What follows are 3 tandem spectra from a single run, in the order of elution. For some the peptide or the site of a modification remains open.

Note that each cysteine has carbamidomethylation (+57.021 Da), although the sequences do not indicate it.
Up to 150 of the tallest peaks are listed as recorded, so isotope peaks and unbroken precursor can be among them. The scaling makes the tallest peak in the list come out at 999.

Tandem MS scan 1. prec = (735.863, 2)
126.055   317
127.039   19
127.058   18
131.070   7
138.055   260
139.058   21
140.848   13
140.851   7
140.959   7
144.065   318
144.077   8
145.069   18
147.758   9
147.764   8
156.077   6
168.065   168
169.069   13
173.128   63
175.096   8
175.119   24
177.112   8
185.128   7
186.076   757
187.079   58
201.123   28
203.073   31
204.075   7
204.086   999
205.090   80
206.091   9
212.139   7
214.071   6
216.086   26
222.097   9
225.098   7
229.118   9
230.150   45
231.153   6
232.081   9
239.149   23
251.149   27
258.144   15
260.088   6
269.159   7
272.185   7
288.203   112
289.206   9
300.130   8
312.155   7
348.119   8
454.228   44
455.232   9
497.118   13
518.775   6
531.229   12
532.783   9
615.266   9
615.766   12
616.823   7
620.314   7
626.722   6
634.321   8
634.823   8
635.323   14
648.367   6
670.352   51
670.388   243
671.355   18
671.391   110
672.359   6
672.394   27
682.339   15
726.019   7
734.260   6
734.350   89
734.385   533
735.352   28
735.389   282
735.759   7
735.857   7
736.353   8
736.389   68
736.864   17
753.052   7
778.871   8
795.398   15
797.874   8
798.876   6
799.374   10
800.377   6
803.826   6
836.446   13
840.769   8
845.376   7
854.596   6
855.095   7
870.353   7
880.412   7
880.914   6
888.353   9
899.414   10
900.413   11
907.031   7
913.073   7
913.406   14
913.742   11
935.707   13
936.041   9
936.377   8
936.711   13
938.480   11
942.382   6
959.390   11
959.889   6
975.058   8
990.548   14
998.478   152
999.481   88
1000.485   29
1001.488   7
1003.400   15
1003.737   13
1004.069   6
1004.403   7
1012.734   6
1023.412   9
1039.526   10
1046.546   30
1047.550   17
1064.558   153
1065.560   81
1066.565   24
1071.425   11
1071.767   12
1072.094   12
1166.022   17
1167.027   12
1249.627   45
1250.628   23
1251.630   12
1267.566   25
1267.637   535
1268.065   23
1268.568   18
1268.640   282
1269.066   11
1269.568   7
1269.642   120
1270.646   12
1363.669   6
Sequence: no peptide assigned

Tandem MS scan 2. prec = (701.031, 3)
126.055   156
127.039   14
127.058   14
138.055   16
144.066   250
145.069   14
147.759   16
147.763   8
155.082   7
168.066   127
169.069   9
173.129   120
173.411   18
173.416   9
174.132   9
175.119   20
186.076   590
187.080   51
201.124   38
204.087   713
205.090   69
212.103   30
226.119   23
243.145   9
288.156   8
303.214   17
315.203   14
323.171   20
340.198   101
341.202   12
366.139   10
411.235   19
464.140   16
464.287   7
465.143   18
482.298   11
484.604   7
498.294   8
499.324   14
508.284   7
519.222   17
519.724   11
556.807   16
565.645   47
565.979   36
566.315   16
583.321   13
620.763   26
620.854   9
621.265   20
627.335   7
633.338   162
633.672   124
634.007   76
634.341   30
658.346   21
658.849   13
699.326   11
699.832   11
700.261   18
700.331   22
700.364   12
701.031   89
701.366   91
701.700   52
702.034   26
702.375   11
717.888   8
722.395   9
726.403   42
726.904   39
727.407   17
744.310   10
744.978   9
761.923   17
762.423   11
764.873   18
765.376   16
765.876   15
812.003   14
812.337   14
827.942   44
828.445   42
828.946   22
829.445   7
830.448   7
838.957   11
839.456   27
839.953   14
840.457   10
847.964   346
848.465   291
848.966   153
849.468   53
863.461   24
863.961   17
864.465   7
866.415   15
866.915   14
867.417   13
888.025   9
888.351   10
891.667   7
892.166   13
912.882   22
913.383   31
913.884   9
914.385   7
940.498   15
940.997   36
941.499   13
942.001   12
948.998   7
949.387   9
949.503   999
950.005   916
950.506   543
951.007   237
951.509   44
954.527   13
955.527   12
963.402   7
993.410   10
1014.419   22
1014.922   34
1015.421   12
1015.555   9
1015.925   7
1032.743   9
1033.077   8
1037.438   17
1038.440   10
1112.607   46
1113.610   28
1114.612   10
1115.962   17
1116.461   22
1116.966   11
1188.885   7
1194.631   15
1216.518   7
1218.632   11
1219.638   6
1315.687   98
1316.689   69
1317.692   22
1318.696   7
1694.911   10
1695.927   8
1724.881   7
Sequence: AT(hexnac)APNKPPALSNT(hexnac)EKR
P(correct): 0.15
Alternative assignments: AT(hexnac)APNKPPALS(hexnac)NTEKR [0.15]; AT(hexnac)APNKPPALSN(hexnac)TEKR [0.10]
Peaks accounted for (first sequence):
y1: 175.119
y2: 303.214
y10^2: 658.346
y10^2+i: 658.849
precursor^3: 701.031
precursor^3+i: 701.366
precursor^3+2i: 701.700
precursor^3+3i: 702.034
y11^2: 722.395
y13^2: 827.942
y13^2+i: 828.445
y13^2+2i: 828.946
y13^2+3i: 829.445
y14^2: 863.461
y14^2+i: 863.961
y14^2+2i: 864.465
y9: 1218.632
y9+i: 1219.638
y10: 1315.687
y10+i: 1316.689
y10+2i: 1317.692
y10+3i: 1318.696

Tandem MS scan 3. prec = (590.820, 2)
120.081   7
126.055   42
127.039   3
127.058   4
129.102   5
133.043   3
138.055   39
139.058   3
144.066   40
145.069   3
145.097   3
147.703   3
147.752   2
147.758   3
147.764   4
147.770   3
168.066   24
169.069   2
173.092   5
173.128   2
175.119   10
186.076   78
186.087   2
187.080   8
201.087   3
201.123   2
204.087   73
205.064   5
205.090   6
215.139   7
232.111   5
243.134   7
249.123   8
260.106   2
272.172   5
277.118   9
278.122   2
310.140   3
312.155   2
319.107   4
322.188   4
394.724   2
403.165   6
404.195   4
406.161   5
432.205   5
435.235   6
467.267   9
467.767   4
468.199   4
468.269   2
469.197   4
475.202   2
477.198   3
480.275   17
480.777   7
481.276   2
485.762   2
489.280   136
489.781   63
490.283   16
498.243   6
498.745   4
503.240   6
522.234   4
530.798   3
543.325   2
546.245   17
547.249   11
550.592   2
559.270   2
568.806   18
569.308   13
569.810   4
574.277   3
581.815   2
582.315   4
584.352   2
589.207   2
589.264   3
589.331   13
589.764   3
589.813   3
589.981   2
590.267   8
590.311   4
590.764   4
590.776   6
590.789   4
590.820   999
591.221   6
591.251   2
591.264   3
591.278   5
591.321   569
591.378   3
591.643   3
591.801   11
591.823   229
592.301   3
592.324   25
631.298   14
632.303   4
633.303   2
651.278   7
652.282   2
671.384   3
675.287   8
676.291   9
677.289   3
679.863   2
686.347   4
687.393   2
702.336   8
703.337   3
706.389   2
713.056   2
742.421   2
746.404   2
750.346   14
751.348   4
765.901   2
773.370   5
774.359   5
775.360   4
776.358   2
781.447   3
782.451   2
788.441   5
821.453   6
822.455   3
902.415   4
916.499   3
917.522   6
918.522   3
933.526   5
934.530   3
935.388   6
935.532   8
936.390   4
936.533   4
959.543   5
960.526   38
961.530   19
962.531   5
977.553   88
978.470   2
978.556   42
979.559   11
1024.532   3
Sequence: no reliable match

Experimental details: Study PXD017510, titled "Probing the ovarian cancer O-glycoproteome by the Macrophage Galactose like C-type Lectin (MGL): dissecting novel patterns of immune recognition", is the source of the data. Species sampled: Homo sapiens. Cell lysate or neuraminidase-treated conditioned medium digested with trypsin, C18 cleanup, neuraminidase, VVA lectin weak affinity chromatography enrichment of Tn glycopeptides, StageTip desalting; nanoLC Orbitrap Fusion with top-5 HCD and ETD fragmentation. Experimental condition: strain: OVCAR-3; material: total cell lysate; genotype: COSMC knockout (SimpleCell); medium: RPMI 1640 with 10% fetal calf serum; health: ovarian cancer; extract: VVA lectin weak affinity chromatography Tn-glycopeptide enrichment. The protein sample was treated with trypsin for digestion. For these measurements the instrument was Orbitrap Fusion and fragmentation was done by HCD.